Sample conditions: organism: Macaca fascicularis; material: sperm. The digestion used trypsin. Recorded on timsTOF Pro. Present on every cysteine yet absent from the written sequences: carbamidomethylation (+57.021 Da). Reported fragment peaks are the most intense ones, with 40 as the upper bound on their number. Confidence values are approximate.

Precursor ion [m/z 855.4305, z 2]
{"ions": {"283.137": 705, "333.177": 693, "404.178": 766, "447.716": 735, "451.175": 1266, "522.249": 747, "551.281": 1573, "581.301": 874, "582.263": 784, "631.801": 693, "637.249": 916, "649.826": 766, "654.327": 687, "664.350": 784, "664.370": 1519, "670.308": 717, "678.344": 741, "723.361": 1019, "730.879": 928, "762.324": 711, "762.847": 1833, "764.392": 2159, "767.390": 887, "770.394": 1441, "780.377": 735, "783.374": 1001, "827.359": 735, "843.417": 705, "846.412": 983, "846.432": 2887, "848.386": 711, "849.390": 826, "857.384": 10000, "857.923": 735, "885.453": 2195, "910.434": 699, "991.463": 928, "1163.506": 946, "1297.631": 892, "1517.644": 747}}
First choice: ATQLHLHWSNFLDK
Certainty: 55%
Also possible: none of these (prob. 45%)
Peak assignments:
m/z 846.432: parent-H2O^2
m/z 664.370: b6
m/z 723.361: y6
m/z 283.137: b3-H2O